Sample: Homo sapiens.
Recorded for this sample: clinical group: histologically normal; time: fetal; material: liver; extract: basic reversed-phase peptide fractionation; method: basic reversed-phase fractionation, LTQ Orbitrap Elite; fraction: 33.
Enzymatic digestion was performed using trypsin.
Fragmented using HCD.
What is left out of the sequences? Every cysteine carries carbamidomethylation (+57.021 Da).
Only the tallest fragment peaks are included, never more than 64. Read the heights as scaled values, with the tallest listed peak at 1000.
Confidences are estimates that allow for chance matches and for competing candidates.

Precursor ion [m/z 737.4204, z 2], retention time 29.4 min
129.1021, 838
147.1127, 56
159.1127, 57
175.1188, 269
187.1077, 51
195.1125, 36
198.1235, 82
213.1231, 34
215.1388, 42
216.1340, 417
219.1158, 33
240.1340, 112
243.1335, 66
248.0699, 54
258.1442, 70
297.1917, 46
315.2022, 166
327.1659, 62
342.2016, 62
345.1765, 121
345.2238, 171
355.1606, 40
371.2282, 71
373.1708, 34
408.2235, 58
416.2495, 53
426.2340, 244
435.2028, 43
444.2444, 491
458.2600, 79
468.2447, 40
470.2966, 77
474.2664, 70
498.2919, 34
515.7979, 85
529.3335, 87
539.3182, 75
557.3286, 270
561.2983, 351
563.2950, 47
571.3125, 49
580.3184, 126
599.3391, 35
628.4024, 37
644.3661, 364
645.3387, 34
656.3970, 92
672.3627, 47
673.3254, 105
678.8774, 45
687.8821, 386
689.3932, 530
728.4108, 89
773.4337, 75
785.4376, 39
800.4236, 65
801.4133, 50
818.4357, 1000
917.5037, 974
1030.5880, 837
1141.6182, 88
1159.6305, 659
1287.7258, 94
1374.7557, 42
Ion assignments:
a2: 159.1127
y1: 175.1188
b2: 187.1077
int. SK-H2O: 198.1235
int. EL-CO: 215.1388
int. SK: 216.1340
int. KE-H2O: 240.1340
int. EL: 243.1335
int. KE: 258.1442
b3-H2O: 297.1917
b3: 315.2022
int. SKE-H2O: 327.1659
int. ELV: 342.2016
int. SKE: 345.1765
y3: 345.2238
int. KEL: 371.2282
a4: 416.2495
b4-H2O: 426.2340
b4: 444.2444
int. SKEL: 458.2600
int. KELV: 470.2966
y4: 474.2664
y9^2: 515.7979
a5: 529.3335
b5-H2O: 539.3182
b5: 557.3286
y5: 561.2983
y10-H2O^2: 571.3125
y10^2: 580.3184
a6: 628.4024
y11^2: 644.3661
b6: 656.3970
y6-NH3: 672.3627
y12-H2O^2: 678.8774
y12^2: 687.8821
y6: 689.3932
parent-H2O^2: 728.4108
b7: 785.4376
y7-H2O: 800.4236
y7-NH3: 801.4133
y7: 818.4357
y8: 917.5037
y9: 1030.5880
y10-H2O: 1141.6182
y10: 1159.6305
y11: 1287.7258
y12: 1374.7557
Proposed sequence: VSKELVEKSEAVR
Estimated probability: 99%
PTMs: none; Elemental formula: C63H112N18O22; Calculated monoisotopic mass: 1472.8199 Da; Bonds covered: 11 of 12; Protein: Ribosome-binding protein 1 (RRBP1, Q9P2E9); Residues: 834-846; Organism: Homo sapiens; Residues the ladder does not order: A11-V12